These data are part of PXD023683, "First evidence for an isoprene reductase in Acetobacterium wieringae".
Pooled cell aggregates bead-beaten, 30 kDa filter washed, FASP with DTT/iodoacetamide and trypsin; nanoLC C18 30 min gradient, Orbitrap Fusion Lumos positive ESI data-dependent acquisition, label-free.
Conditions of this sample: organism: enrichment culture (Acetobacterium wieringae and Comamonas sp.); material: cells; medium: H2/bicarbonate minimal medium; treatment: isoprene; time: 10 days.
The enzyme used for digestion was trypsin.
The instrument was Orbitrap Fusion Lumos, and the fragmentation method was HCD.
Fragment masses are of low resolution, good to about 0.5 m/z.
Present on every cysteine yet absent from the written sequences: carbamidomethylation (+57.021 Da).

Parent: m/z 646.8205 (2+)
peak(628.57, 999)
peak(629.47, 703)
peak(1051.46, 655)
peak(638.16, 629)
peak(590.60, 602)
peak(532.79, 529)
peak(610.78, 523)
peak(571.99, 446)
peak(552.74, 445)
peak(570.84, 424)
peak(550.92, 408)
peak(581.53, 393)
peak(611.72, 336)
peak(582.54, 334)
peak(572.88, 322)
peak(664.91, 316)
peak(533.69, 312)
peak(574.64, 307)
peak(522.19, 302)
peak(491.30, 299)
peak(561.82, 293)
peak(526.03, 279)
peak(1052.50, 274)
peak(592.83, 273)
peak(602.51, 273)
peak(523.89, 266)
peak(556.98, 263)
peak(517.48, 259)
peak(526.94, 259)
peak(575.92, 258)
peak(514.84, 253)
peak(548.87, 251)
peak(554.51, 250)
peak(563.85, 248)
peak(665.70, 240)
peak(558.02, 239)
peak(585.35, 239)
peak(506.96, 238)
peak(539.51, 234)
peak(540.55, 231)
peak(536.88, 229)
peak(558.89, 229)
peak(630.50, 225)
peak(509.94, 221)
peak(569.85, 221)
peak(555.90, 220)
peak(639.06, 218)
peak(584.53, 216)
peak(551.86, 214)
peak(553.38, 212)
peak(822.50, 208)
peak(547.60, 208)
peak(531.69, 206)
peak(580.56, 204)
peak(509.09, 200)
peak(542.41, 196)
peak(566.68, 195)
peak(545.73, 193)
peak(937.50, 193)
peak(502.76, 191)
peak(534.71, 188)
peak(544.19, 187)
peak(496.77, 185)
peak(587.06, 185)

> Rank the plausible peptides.
IKNDGHHTNEK
How sure: very high

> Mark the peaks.
491.30 y4 | 590.60 y10²⁺ | 628.57 y5 | 638.16 prec-H2O²⁺ | 822.50 y7 | 937.50 y8 | 1051.46 y9 | 1052.50 y9 iso1